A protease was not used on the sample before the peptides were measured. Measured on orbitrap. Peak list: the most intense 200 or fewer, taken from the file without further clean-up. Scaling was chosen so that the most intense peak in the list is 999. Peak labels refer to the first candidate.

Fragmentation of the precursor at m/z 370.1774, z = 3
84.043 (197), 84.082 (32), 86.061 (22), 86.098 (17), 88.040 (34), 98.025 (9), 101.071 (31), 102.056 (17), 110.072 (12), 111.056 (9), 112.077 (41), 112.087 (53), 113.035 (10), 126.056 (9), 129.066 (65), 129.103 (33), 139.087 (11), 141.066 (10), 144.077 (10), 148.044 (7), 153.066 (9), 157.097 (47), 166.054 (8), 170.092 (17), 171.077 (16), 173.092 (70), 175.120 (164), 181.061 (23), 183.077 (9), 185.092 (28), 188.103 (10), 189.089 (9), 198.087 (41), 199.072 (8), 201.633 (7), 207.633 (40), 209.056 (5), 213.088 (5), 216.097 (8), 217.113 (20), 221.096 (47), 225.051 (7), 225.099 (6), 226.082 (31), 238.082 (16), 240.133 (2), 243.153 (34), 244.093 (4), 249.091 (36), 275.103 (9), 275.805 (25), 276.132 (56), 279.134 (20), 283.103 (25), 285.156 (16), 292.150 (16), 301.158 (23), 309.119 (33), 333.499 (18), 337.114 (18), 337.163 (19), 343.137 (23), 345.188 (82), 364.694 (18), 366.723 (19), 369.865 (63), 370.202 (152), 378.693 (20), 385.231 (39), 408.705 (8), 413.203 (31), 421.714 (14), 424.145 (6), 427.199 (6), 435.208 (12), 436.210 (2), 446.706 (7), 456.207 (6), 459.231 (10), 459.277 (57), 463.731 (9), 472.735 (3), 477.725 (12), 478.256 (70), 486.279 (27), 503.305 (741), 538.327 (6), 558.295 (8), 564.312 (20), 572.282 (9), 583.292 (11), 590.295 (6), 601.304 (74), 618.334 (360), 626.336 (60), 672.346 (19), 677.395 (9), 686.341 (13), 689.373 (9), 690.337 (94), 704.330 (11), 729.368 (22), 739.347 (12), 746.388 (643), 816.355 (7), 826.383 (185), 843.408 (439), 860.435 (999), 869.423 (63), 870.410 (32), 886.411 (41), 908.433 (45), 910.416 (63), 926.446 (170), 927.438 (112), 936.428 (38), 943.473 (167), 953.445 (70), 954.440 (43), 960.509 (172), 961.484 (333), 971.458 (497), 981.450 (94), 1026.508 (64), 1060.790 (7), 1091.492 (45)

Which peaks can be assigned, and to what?
- y_1, 175.120
- y_3++, 201.633
- y_4, 503.305
- y_5, 618.334
- y_6, 689.373
- y_6++, 345.188
- y_7, 746.388
- y_8, 860.435
- y_9, 961.484
- b_2, 249.091
- y_3-NH3, 385.231
- y_4-NH3, 486.279
- y_4-H2O++, 243.153
- y_5-NH3, 601.304
- y_5-NH3++, 301.158
- y_6-NH3, 672.346
- y_7-NH3, 729.368
- y_7-H2O++, 364.694
- y_8-NH3, 843.408
- y_8-H2O++, 421.714
- y_9-H2O, 943.473
- y_9-NH3++, 472.735
- b_2-CH4SO, 185.092
- b_9-CH4SO, 870.410
- a_2, 221.096
- int(GA-CO), 101.071
- int(GA), 129.066
- int(TA), 173.092
- int(TN-CO), 188.103
- int(TN-H2O), 198.087
- int(TN), 216.097
- int(GAD), 244.093
- Imm-D, 88.040
- Imm-R-NH3, 112.087

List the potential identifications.
1) M[Oxidation]TNGADTARR | near certain, 99%

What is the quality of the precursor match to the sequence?
The calculated value is m/z 370.1770, and the resulting error is +1.1 ppm.

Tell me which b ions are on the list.
b2.

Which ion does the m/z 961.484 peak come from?
The ion at m/z 961.484 is y_9, corresponding to the last 9 residues (TNGADTARR), charge 1+.